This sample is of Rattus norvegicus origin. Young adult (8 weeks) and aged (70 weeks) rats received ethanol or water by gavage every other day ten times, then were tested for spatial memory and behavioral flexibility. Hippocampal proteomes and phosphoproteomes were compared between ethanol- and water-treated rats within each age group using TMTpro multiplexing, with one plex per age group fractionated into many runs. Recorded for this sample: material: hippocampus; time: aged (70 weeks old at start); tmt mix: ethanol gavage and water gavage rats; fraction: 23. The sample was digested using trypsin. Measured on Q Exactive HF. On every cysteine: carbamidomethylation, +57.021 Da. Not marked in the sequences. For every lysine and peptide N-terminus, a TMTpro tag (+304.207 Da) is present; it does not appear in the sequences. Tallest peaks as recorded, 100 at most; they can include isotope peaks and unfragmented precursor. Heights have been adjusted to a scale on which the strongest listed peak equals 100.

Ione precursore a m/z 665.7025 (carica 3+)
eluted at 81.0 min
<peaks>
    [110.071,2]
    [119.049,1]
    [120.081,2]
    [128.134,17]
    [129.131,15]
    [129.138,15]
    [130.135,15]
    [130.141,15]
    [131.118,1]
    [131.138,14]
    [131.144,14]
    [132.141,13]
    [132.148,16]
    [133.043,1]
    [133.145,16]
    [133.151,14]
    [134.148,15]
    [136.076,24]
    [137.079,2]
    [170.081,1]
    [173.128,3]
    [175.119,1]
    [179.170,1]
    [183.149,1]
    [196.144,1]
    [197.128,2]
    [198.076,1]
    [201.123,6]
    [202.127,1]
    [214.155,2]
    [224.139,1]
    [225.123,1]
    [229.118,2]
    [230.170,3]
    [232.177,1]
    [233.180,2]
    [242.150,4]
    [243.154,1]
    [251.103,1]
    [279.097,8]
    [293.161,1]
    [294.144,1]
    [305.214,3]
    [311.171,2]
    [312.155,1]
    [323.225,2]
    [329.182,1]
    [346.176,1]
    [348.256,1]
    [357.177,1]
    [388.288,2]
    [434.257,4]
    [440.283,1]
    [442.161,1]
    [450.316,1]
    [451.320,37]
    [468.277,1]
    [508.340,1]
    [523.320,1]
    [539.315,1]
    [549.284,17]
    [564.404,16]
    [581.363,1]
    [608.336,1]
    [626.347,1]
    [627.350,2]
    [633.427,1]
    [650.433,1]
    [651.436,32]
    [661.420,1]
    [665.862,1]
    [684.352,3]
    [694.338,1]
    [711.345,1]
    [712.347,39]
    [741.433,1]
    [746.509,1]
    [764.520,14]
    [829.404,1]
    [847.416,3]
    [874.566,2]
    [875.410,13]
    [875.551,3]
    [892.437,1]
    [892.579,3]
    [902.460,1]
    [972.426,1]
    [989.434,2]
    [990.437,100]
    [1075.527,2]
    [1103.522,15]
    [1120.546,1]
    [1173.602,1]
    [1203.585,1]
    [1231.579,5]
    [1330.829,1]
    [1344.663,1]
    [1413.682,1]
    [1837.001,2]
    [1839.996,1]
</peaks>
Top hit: EDYYDIQLSIK, probability 0.99
Molecular formula: C79[13C]14H145N15[15N]4O28
Bond coverage: 10 of 10
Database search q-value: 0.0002
Taxon: Rattus norvegicus
Peak identities:
ion	m/z
b5	990.44
b3	712.35
y1	451.32
y3	651.44
imm Y	136.08
b2	549.28
reporter	128.13
y2	564.40
reporter	133.15
reporter	132.15
reporter	134.15
reporter	129.13
reporter	129.14
b6	1103.52
reporter	130.14
reporter	130.14
reporter	131.14
y4	764.52
reporter	131.14
reporter	133.15
reporter	132.14
b4	875.41
internal-DY	279.10
internal-LS	201.12
b7	1231.58
internal-IQ	242.15
b1	434.26
y5-NH3	875.55
cleaved tag	305.21
a4	847.42
internal-LS-CO	173.13
y5	892.58
a3	684.35
internal-QLS-H2O	311.17
y5-H2O	874.57
a6	1075.53
internal-IQ-CO	214.16
internal-DI	229.12
imm Y isotope	137.08
y3-H2O	633.43
y4-H2O	746.51
b9-H2O	1413.68
internal-DYY	442.16
b5-H2O	972.43
b3-H2O	694.34
internal-QLS	329.18
b8	1344.66
internal-DY-CO	251.10
internal-DIQ	357.18
a7	1203.59
internal-LS isotope	202.13
internal-IQ isotope	243.15